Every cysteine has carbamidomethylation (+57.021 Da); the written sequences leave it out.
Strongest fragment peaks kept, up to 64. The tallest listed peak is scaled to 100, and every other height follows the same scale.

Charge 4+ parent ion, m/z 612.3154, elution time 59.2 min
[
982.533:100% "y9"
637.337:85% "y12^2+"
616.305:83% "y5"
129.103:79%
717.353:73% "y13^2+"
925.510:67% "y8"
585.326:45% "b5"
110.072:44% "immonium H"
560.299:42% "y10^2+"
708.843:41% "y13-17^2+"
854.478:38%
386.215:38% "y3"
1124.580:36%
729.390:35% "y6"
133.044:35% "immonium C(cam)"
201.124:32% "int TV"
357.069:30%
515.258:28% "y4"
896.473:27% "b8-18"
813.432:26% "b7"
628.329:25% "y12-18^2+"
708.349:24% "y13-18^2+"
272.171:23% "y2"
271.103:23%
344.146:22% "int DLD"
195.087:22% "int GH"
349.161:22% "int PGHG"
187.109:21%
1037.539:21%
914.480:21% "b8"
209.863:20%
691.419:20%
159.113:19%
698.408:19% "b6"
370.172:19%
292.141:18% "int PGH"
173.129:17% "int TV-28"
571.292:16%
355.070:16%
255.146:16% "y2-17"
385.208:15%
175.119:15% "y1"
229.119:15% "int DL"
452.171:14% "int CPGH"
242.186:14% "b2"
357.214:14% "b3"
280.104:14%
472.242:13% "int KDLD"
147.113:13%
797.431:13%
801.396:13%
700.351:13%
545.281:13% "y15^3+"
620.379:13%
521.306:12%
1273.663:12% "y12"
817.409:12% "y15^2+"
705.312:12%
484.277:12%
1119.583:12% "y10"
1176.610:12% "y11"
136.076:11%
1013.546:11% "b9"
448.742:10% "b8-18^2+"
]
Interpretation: IKDLDIDTVCPGHGPVLTENPR (0.99)
Molecular formula: C105H172N30O35S
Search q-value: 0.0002
Protein match: Oxidoreductase (CD630_16230, Q186H7)
Taxon: Clostridioides difficile

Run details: Organism of origin: Clostridioides difficile 630. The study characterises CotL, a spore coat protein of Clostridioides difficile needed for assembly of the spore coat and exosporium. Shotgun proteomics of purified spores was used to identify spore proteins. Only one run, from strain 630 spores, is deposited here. Sample conditions: strain: 630; material: spores; extract: total spore proteins, urea 8 M. For digestion, trypsin was used. The instrument was Q Exactive HF, and the fragmentation method was HCD.